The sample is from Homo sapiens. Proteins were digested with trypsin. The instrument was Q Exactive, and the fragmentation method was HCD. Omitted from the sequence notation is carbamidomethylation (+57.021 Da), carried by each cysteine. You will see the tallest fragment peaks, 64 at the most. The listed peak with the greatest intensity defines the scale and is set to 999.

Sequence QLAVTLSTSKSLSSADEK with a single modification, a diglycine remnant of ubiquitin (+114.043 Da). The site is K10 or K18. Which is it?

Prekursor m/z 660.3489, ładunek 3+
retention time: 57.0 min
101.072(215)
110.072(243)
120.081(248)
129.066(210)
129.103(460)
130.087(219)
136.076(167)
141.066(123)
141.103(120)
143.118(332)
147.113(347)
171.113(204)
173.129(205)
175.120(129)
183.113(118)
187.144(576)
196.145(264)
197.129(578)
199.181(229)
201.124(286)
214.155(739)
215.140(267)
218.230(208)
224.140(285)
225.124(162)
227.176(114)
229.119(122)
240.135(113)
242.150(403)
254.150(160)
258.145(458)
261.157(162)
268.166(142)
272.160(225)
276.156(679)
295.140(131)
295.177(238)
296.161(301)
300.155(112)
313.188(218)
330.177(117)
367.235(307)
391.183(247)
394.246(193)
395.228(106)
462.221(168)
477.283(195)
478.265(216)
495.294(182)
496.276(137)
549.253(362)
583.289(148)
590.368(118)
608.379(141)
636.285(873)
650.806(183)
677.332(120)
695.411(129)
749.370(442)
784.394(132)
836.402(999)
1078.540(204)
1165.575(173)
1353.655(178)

The fragment evidence, y2+ at 276.156, y6+ at 636.285 and y8+ at 836.402, agrees with K10 but not with K18. Result: site K10, QLAVTLSTSK[GG]SLSSADEK.

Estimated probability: 99%
Matched peaks:
| m/z | ion |
|---|---|
| 836.40 | y8+ |
| 636.29 | y6+ |
| 214.16 | a2+ |
| 276.16 | y2+ |
| 197.13 | internal-TL-H2O |
| 187.14 | internal-TL-CO |
| 129.10 | y1-H2O+ |
| 258.15 | y2-H2O+ |
| 749.37 | y7+ |
| 242.15 | b2+ |
| 549.25 | y5+ |
| 147.11 | y1+ |
| 143.12 | internal-AV-CO |
| 296.16 | b3-NH3+ |
| 201.12 | internal-VT |
| 224.14 | b2-H2O+ |
| 215.14 | internal-TL |
| 391.18 | y3+ |
| 295.18 | b3-H2O+ |
| 272.16 | internal-AVT |
| 130.09 | y1-NH3+ |
| 313.19 | b3+ |
| 101.07 | a1+ |
| 173.13 | internal-VT-CO |
| 171.11 | internal-AV |
| 1078.54 | y9+ |
| 394.25 | b4-H2O+ |
| 495.29 | b5-H2O+ |
| 1353.66 | y12+ |
| 1165.58 | y10+ |
| 462.22 | y4+ |
| 225.12 | b2-NH3+ |
| 254.15 | internal-AVT-H2O |
| 583.29 | y10++ |
| 608.38 | b6-H2O+ |
| 496.28 | b5-NH3+ |
| 784.39 | y14++ |
| 695.41 | b7-H2O+ |
| 677.33 | y12++ |
| 183.11 | internal-VT-H2O |
| 330.18 | internal-SK[GG] |
| 395.23 | b4-NH3+ |